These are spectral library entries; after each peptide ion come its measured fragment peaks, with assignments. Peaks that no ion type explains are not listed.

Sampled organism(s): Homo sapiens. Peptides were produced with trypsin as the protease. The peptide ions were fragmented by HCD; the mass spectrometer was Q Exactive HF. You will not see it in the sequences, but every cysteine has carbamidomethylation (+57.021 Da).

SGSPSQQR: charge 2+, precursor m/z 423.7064
101.072	30	imm. Q
117.066	15	a(2)
145.061	49	b(2)
158.093	17	y(1)-NH3
175.119	69	y(1)
232.094	15	b(3)
303.178	14	y(2)
308.164	95	y(5)^2
342.674	33	y(6)-H2O^2
398.168	14	b(5)-H2O
415.192	100	precursor-NH3^2
431.235	21	y(3)
518.267	50	y(4)
615.321	99	y(5)
Confidence: firm

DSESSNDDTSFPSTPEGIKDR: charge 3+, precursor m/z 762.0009
102.055	31	imm. E
120.081	28	imm. F
175.071	33	a(2)
175.119	21	y(1)
185.056	24	b(2)-H2O
189.087	7	internal-TS
199.071	17	internal-SE-H2O
203.066	24	b(2)
217.081	12	internal-SE
314.098	38	b(3)-H2O
332.108	11	b(3)
400.230	10	y(3)-H2O
401.130	10	b(4)-H2O
407.724	22	y(7)^2
418.241	9	y(3)
419.139	7	b(4)
449.241	6	y(8)-H2O^2
550.292	48	y(10)^2
588.348	14	y(5)
623.825	11	y(11)^2
667.339	6	y(12)^2
717.863	7	y(13)^2
775.376	7	y(14)^2
814.442	49	y(7)
832.884	6	y(15)^2
889.912	7	y(16)^2
915.481	8	y(8)
933.441	19	y(17)^2
968.434	6	y(18)-NH3^2
976.947	20	y(18)^2
1002.525	15	y(9)
1041.460	6	y(19)^2
1082.534	5	y(10)-NH3
1099.573	100	y(10)
1246.647	11	y(11)
1333.666	6	y(12)
Confidence: firm

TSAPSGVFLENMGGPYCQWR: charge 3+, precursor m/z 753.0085
101.071	13	imm. Q
102.055	16	imm. E
104.053	31	imm. M
120.081	53	imm. F
136.076	47	imm. Y
155.081	8	internal-GP
159.091	31	imm. W
161.092	8	a(2)
171.076	37	b(2)-H2O
175.119	38	y(1)
185.092	9	internal-PS
189.086	10	b(2)
242.113	30	b(3)-H2O
243.136	10	internal-LE
244.092	13	internal-EN
341.182	19	internal-PSGV
357.176	11	b(4)
361.198	19	y(2)
455.204	31	y(6)^2
483.715	9	y(7)^2
488.248	11	internal-PSGVF
489.257	20	y(3)
582.293	11	b(7)-H2O
600.301	13	b(7)
649.287	31	y(4)
747.369	10	b(8)
812.349	20	y(5)
909.403	44	y(6)
966.425	36	y(7)
1023.444	100	y(8)
1154.494	15	y(9)
1268.522	13	y(10)
Confidence: firm

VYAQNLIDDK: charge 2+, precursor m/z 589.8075
101.071	13	imm. Q
129.102	50	y(1)-H2O
130.086	15	y(1)-NH3
136.076	100	imm. Y
147.113	25	y(1)
200.103	13	internal-AQ
228.134	8	internal-NL
235.144	78	a(2)
262.140	15	y(2)
263.139	28	b(2)
314.145	8	internal-AQN
377.166	15	y(3)
427.229	8	internal-AQNL
490.252	14	y(4)
603.339	7	y(5)
717.380	15	y(6)
828.412	8	y(7)-NH3
845.436	9	y(7)
916.473	52	y(8)
1079.532	15	y(9)
Confidence: firm

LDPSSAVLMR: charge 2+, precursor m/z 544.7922
104.053	29	imm. M
175.119	63	y(1)
201.123	46	a(2)
229.117	26	b(2)
419.243	21	y(3)
430.737	73	y(8)^2
518.315	25	y(4)
589.352	30	y(5)
676.382	82	y(6)
763.412	100	y(7)
860.465	87	y(8)
Confidence: firm

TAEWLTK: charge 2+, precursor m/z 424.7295
102.056	17	imm. E
129.102	68	y(1)-H2O
130.086	32	y(1)-NH3
145.097	100	a(2)
147.113	46	y(1)
155.081	7	b(2)-H2O
159.091	34	imm. W
173.092	42	b(2)
230.150	7	y(2)-H2O
248.160	32	y(2)
361.245	20	y(3)
547.324	20	y(4)
658.354	11	y(5)-H2O
676.367	34	y(5)
747.402	24	y(6)
Confidence: firm